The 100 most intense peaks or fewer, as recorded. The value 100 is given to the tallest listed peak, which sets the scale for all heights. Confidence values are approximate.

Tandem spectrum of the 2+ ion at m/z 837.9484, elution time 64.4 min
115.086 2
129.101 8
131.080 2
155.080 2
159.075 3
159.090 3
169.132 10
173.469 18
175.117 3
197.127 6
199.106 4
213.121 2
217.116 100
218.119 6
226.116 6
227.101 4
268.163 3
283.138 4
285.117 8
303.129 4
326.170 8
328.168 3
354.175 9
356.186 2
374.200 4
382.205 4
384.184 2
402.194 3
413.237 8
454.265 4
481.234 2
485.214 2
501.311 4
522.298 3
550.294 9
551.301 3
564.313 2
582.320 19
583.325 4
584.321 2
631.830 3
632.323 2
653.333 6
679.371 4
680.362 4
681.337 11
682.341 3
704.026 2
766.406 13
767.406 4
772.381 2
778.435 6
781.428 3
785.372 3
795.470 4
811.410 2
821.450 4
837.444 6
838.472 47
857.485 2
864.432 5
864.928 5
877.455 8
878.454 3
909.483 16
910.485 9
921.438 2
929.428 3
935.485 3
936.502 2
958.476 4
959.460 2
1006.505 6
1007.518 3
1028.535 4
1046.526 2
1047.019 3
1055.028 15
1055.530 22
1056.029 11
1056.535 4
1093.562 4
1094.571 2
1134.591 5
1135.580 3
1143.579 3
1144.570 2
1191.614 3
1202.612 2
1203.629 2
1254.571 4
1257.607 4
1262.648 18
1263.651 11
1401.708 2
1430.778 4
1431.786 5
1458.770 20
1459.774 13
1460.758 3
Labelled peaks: 217.116 is y2, 413.237 is y4, 766.406 is y8, 1093.562 is y11, 582.320 is b6, 679.371 is b7, 778.435 is b8, 909.483 is b9, 1134.591 is b11, 1191.614 is b12, 1262.648 is b13, 631.830 is b13++, 680.362 is b14++, 1458.770 is b15, 199.106 is y2-H2O, 1401.708 is y14-NH3, 564.313 is b6-H2O, 1430.778 is a15, 169.132 is internal VP-CO, 197.127 is internal VP, 226.116 is internal PQ, 227.101 is internal PE, 268.163 is internal APV, 283.138 is internal PQG, 326.170 is internal PEV, 328.168 is internal PVM, 354.175 is internal PQGA, 454.265 is internal KPEV, 550.294 is internal PQGAPV, 653.333 is internal PEVPVM, 218.119 is y2 isotope, 551.301 is internal PQGAPV isotope, 583.325 is b6 isotope, 767.406 is y8 isotope, 910.485 is b9 isotope, 1094.571 is y11 isotope, 1263.651 is b13 isotope, 1431.786 is a15 isotope, 1459.774 is b15 isotope
Peptide matches:
1. GAKPEVPVMPQGAPVPT: firm
Error: +0.7 ppm | Matched intensity: 55% | Bond coverage: 9 of 16 | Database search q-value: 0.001 | Protein: DNA-(apurinic or apyrimidinic site) lyase (ROHU_014295, A0A498NTE0) | Protein positions: 235-251 | Taxon: Labeo rohita | Measured neutral mass: 1673.882 Da

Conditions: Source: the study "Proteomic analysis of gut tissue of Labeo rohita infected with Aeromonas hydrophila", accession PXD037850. The sample derives from Labeo rohita. Experimental condition: material: intestine tissue; treatment: vehicle (PBS injection); time: 48 hours post infection. Cleavage enzyme: trypsin. The mass spectrometer used was Orbitrap Fusion, with HCD as the fragmentation method.